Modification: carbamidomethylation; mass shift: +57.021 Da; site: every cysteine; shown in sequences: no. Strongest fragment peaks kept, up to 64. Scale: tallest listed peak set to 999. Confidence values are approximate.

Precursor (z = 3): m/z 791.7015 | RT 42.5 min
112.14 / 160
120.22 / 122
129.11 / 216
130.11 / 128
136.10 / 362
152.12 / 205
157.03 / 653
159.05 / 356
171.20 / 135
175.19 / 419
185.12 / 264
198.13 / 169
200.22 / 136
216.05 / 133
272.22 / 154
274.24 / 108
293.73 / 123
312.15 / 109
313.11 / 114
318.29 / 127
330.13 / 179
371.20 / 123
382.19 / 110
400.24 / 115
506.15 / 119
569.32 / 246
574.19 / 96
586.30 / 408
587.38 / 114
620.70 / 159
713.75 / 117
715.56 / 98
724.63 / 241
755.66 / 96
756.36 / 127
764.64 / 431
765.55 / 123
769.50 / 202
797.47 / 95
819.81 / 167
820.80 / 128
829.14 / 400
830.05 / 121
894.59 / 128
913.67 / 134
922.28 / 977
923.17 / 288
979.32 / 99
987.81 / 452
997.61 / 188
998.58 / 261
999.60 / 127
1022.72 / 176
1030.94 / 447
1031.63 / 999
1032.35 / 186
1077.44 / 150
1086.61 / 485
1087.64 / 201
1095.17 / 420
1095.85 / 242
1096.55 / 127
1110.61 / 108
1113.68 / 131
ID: ALQSMWETWQEMHEPGTRR - 0.99
Modified residues: none | Chemical formula: C102H153N31O31S2 | Theoretical neutral mass: 2372.0790 Da | Mass error: +1.5 ppm | Cleavages seen: 11 of 18 | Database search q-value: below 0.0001
Annotated peaks:
| m/z | ion |
|---|---|
| 175.19 | y1 +R |
| 586.30 | y5 |
| 293.73 | y5++ |
| 715.56 | y6 +E |
| 620.70 | y10++ |
| 713.75 | y11++ +W |
| 764.64 | y12++ +T |
| 829.14 | y13++ +E |
| 922.28 | y14++ +W |
| 987.81 | y15++ +M |
| 1030.94 | y16++ +S |
| 1095.17 | y17++ +Q |
| 185.12 | b2 +AL |
| 313.11 | b3 +Q |
| 400.24 | b4 +S |
| 894.59 | b14++ |
| 569.32 | y5-NH3 |
| 382.19 | b4-H2O |
| 157.03 | a2 or y1-H2O |
| 159.05 | W immonium |
| 587.38 | y5 iso1 |

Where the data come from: The biological source of the sample is Escherichia coli. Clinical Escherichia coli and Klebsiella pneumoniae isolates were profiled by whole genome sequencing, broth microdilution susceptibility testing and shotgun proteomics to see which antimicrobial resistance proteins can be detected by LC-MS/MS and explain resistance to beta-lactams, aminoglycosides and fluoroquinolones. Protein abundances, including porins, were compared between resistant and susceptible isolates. The sample: material: cell pellet; medium: Mueller-Hinton II broth; time: overnight culture. The digesting enzyme was trypsin. Mass spectrometer Orbitrap Fusion Lumos, fragmentation HCD. MS2 resolution: low (0.5 m/z tolerance).